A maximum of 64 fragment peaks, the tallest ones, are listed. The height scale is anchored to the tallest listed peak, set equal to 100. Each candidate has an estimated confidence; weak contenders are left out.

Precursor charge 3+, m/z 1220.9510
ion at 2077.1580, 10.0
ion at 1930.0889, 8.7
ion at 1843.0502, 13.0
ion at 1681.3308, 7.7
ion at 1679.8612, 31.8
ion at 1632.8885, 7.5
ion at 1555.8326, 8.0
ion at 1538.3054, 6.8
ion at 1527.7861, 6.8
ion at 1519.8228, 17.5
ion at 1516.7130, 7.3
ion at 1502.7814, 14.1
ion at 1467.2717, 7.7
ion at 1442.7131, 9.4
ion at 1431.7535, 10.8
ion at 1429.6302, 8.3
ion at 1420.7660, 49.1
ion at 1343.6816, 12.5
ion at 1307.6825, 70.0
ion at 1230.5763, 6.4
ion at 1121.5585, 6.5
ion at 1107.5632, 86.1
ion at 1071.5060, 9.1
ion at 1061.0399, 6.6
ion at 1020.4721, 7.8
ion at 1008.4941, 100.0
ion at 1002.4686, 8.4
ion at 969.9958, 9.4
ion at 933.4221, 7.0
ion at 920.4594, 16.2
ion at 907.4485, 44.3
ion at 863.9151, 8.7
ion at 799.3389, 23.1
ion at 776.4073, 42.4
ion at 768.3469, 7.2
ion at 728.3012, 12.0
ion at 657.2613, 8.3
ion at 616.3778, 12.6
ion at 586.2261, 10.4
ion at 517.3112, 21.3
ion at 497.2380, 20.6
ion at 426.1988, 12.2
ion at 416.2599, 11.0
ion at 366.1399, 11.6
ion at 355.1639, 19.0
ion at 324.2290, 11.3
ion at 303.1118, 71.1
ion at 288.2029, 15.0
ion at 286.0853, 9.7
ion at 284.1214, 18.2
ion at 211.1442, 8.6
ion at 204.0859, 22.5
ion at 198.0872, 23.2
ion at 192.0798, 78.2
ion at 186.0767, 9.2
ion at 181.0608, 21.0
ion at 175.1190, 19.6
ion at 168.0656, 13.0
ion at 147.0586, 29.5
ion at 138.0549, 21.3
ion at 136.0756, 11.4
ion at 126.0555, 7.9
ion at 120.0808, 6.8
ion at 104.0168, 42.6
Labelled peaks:
m/z 175.12: y1 +R
m/z 288.20: y2 +L
m/z 416.26: y3 +Q
m/z 517.31: y4 +T
m/z 616.38: y5 +V
m/z 776.41: y6 +C[Carbamidomethyl]
m/z 907.45: y7 +M
m/z 1008.49: y8 +T
m/z 1107.56: y9 +V
m/z 1307.68: y11 +SL
m/z 1420.77: y12 +L
m/z 1519.82: y13 +V
m/z 1632.89: y14 +L
m/z 1843.05: y16 +PL
m/z 1930.09: y17 +S
m/z 2077.16: y18 +F
m/z 1431.75: y25++
m/z 1467.27: y26++ +A
m/z 1502.78: y27++ +A
m/z 1538.31: y28++ +A
m/z 1679.86: y31++ +PDA
m/z 303.11: b2 +C[Propionamide]Q
m/z 586.23: b5 +PDA
m/z 657.26: b6 +A
m/z 728.30: b7 +A
m/z 799.34: b8 +A
m/z 1071.51: b20++
m/z 286.09: b2-NH3
m/z 147.06: a1
m/z 211.14: internal PL
m/z 284.12: internal PDA
m/z 324.23: internal PLL
m/z 426.20: internal PDAAA
m/z 497.24: internal PDAAAA
m/z 120.08: imm F
Shortlist:
- C[Propionamide]QPDAAAAPSFMHSVFSPLLVLSLVTMC[Carbamidomethyl]VTQLR: 0.75
Neutral mass: 3659.831 Da

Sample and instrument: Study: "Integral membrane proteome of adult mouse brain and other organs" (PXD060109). Source organism: Mus musculus. Sample conditions: genotype: wild type; material: intestine; extract: integral membrane fraction (carbonate-extracted); time: adult. Digestion: trypsin.